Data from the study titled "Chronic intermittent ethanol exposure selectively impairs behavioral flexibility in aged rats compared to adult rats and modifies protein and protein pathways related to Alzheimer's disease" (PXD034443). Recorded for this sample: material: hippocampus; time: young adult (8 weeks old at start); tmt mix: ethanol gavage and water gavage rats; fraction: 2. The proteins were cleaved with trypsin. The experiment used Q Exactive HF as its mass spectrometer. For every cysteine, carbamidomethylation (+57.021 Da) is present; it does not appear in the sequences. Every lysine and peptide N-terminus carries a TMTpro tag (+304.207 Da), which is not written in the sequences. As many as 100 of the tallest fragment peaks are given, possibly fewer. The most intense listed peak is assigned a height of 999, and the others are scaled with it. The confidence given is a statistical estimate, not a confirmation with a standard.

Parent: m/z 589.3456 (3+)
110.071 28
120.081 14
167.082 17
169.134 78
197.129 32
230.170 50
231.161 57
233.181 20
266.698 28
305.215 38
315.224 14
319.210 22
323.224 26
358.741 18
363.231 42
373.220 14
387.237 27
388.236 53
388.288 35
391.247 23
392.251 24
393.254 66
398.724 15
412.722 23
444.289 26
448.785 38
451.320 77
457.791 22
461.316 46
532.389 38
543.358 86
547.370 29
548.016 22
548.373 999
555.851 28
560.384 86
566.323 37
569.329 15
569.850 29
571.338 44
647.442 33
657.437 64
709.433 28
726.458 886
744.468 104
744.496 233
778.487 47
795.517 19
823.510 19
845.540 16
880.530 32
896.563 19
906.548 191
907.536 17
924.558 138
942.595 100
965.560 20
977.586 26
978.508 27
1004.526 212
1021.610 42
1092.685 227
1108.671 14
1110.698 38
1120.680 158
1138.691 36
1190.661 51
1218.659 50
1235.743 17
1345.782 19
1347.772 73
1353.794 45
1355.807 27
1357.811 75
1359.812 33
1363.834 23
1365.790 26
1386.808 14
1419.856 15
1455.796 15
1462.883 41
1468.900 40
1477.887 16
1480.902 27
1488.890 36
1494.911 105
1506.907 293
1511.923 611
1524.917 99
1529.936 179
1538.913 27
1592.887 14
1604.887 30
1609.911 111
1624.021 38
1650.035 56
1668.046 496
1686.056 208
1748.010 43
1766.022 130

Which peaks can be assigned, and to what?
internal VP-CO = 169.134, internal VP = 197.129, b1^2 = 231.161, intact tag = 305.215, b4^2 = 412.722, y1 = 451.320, b1 = 461.316, a2 = 532.389, b2-NH3 = 543.358, y2 = 548.373, b2 = 560.384, y3 = 647.442, b3 = 657.437, b4-H3PO4 = 726.458, y4 = 744.496, b5-H3PO4 = 823.510, y5 = 845.540, b6-H3PO4 = 924.558, y6 = 942.595, b6-H2O = 1004.526, b7-H3PO4 = 1021.610, y8-H3PO4 = 1108.671, b8-H3PO4 = 1120.680, a8 = 1190.661, b8 = 1218.659, prec = 1766.022

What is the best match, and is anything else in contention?
RVPS(+79.97)PTPVPK
Conf.: very strong, 99%
Competing matches: none found

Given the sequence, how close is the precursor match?
Theory gives m/z 589.3456; the error is then +0.1 ppm.

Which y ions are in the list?
y1, y2, y3, y4, y5 and y6.

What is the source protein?
Serine/arginine repetitive matrix 2 (Srrm2, A0A8I6A2Y2), residues 2535 to 2544; it is shared, with other genes numbering 1.

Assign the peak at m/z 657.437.
What appears at m/z 657.437 is b3, namely the first 3 residues (RVP), charge 1+.